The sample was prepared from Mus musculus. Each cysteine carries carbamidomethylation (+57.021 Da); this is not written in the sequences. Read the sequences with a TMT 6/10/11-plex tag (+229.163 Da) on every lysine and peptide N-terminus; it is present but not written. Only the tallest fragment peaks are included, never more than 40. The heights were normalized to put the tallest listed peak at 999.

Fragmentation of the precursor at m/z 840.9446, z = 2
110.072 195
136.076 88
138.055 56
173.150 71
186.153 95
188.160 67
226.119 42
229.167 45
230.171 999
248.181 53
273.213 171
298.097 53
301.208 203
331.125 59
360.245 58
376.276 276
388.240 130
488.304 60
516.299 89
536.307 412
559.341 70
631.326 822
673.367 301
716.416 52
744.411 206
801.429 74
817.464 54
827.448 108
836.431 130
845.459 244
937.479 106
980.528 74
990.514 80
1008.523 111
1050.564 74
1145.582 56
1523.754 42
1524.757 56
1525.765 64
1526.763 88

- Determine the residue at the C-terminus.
  K (lysine).

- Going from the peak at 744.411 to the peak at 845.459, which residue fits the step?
  With a residue mass of 101.048, threonine (T) matches the gap of 101.048.

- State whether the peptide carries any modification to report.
  Yes. Mods: deamidation on N4.

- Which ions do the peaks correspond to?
  110.072 is immonium H; 136.076 is immonium Y; 230.171 is intact tag; 273.213 is a(1); 298.097 is internal HC; 301.208 is b(1); 331.125 is internal SQN[Deamidated]; 360.245 is a(2); 376.276 is y(1); 388.240 is b(2); 488.304 is a(3); 516.299 is b(3); 536.307 is y(2); 631.326 is b(4); 673.367 is y(3); 716.416 is a(5); 744.411 is b(5); 817.464 is a(6); 827.448 is b(6)-18; 836.431 is y(4); 845.459 is b(6); 937.479 is y(5); 980.528 is a(7); 990.514 is b(7)-18; 1008.523 is b(7); 1050.564 is y(6); 1145.582 is b(8)

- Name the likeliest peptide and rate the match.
  1. ASQN[Deamidated]ITYHCK (prob. 98%)

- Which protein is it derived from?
  Collagen alpha-1(III) chain (Col3a1, P08121), residues 1362 to 1371 (other genes whose proteins hold it: 2).

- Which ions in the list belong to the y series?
  y1, y2, y3, y4, y5 and y6.